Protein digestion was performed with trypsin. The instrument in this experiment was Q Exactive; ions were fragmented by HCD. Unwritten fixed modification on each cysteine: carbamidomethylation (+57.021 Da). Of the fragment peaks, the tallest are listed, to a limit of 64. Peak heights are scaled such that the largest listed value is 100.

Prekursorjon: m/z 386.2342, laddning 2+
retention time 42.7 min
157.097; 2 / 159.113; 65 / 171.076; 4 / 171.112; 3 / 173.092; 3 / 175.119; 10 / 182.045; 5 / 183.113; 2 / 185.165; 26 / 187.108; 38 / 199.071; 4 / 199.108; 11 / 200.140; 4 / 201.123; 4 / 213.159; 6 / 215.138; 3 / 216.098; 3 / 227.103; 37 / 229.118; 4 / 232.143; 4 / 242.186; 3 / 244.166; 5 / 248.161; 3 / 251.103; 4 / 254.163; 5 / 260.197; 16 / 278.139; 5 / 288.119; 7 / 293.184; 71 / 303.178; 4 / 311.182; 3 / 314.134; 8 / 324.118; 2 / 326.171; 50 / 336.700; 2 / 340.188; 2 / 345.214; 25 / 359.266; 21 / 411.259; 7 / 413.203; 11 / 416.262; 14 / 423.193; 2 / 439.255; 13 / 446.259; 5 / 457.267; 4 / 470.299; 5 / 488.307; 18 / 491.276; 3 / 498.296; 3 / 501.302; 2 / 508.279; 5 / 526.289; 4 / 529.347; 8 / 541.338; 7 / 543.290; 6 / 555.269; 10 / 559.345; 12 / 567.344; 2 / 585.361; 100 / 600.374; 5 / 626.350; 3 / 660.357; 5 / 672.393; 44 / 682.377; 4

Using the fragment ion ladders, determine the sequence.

The precursor has m/z 386.2342 and charge 2+, which gives a neutral mass of 770.454 Da.

y series, C-terminal residue first, counted from water plus a proton (19.018):
y2 260.197: +241.179 = tentatively K + L/I, order unknown
y3 359.266: +99.069 = V
y4 488.307: +129.041 = E
y5 585.361: +97.054 = P
y6 672.393: +87.032 = S
The last y ion falls 99.07 short of MH+, which corresponds to V

b ladder from the N-terminus, baseline proton = 1.007:
b2 187.108: +186.101 = tentatively S + V, order unknown
b4 413.203: +226.095 = tentatively E + P, order unknown
MH+ minus water minus the last b ion: 340.25 = an open gap

So far the sequence reads VSPEV(241.179 Da), with masses in place of the unread parts.

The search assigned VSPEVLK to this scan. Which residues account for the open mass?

- LK: calculated 241.179, observed 241.179
Peptide mass: 770.454 Da (calculated).

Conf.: almost certain, 99%
Assigned peaks: y5+ (585.361) | y5++ (293.184) | a2+ (159.113) | int(PEV) (326.171) | y6+ (672.393) | b2+ (187.108) | int(PE) (227.103) | int(VL-CO) (185.165) | y3+ (359.266) | y4+ (488.307) | y2+ (260.197) | int(PEVL) (439.255) | int(PE-CO) (199.108) | b4+ (413.203) | int(SPE) (314.134) | int(VL) (213.159) | y4-H2O+ (470.299) | int(EV) (229.118) | int(EV-CO) (201.123) | y2-H2O+ (242.186) | y6++ (336.700) | y5-H2O+ (567.344)